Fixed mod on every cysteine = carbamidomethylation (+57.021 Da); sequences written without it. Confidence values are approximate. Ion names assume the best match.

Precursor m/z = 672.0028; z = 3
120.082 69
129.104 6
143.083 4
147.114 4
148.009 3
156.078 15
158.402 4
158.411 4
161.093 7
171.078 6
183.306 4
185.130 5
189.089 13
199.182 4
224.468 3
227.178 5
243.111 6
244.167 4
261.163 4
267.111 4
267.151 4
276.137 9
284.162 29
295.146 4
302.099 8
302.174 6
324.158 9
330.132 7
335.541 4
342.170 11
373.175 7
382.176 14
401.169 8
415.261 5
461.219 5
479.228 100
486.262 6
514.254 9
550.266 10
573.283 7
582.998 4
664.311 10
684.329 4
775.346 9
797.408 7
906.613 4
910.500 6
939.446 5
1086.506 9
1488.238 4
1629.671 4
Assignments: {"120.082": "imm. F", "156.078": "y1", "161.093": "a2", "171.078": "b2-H2O", "185.130": "IA internal", "189.089": "b2", "199.182": "II-CO internal", "227.178": "II internal", "243.111": "QN internal", "261.163": "IF internal", "267.111": "y2-H2O", "267.151": "FF-CO internal", "276.137": "FQ internal", "284.162": "b3-H2O", "295.146": "FF internal", "302.099": "ADD internal", "302.174": "b3", "324.158": "PPE internal", "330.132": "DDV internal", "382.176": "y3", "401.169": "ADDV internal", "415.261": "b4", "461.219": "y4-H2O", "479.228": "y4", "550.266": "y5", "664.311": "y6", "775.346": "y7-NH3", "797.408": "b8-H2O", "910.500": "b9-H2O", "939.446": "y8", "1086.506": "y9"}
Call: STIIADDVIFFQNAPPEH
Confidence: 99%
Mods: none | Precursor mass error: +1.1 ppm | Backbone bonds with an ion: 10 of 17 | From protein: Single-stranded DNA-binding protein, mitochondrial (LOC113508427, A0A7E5X262) | Species: Trichoplusia ni | Cleavage: one end was not made by the enzyme

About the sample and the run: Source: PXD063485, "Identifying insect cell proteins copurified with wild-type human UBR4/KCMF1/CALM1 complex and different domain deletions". In terms of species, the sample is from Trichoplusia ni. The sample: strain: High Five cells; material: purified recombinant human UBR4/KCMF1/CALM1 complex with copurified insect proteins; extract: HisTrap affinity and size-exclusion purification. The digest was prepared with trypsin. Run on Orbitrap Exploris 480, fragmented with HCD.